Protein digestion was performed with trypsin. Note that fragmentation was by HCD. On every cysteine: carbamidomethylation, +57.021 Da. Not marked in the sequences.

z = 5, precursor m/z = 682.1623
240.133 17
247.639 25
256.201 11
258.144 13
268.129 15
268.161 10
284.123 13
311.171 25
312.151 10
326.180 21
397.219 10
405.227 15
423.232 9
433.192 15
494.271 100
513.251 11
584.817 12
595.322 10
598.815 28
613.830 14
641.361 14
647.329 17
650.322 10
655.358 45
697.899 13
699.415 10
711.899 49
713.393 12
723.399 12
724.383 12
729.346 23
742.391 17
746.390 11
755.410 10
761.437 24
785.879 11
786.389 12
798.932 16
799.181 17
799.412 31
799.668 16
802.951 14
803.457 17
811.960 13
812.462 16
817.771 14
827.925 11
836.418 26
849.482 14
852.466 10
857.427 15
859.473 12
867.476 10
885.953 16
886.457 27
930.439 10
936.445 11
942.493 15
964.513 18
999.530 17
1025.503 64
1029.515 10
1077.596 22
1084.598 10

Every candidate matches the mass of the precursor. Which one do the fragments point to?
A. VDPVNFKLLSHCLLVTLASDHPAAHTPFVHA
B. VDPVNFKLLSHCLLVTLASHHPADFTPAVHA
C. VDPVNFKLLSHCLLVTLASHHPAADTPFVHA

Chosen: B (VDPVNFKLLSHCLLVTLASHHPADFTPAVHA).

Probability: 0.99
Assigned peaks:
247.639  y5 2+
284.123  internal-PAD
311.171  internal-PVN
312.151  b3
326.180  y3
397.219  y4
405.227  internal-PAVH
433.192  internal-ASHH
494.271  y5
513.251  y10 2+
595.322  y6
650.322  y12 2+
699.415  internal-PVNFKL
724.383  y7-H2O
729.346  y14 2+
742.391  y7
785.879  y15 2+
836.418  y16 2+
857.427  y8
859.473  b15-H2O 2+
885.953  y17 2+
886.457  y17 2+ 13C
942.493  y18 2+
999.530  y27 3+
1025.503  y10